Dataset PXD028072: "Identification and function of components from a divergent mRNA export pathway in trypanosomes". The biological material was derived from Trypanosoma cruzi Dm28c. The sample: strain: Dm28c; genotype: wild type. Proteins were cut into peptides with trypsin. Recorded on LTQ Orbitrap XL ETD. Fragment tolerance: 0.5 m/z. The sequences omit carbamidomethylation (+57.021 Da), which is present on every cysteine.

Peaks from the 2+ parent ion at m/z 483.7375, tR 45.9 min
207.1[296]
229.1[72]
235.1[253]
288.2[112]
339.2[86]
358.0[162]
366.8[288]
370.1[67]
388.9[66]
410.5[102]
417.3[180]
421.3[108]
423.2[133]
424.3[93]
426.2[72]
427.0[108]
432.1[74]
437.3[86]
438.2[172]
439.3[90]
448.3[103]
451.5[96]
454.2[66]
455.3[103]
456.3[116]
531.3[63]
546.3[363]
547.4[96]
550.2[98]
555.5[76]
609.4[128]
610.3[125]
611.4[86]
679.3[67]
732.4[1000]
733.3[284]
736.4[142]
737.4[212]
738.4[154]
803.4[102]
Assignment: YAWEEIR
How sure: firm
Modifications: none
Mass error: -0.2 ppm
Intensity explained: 53%
Bond coverage: 5 of 6
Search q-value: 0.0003
Order not fixed by the main ion series: I6-R7
Assigned peaks: 732.4 y5, 546.3 y4, 207.1 a2, 366.8 y5^2+, 733.3 y5 iso1, 235.1 b2, 417.3 y3, 288.2 y2, 421.3 b3, 803.4 y6, 550.2 b4, 547.4 y4 iso1, 679.3 b5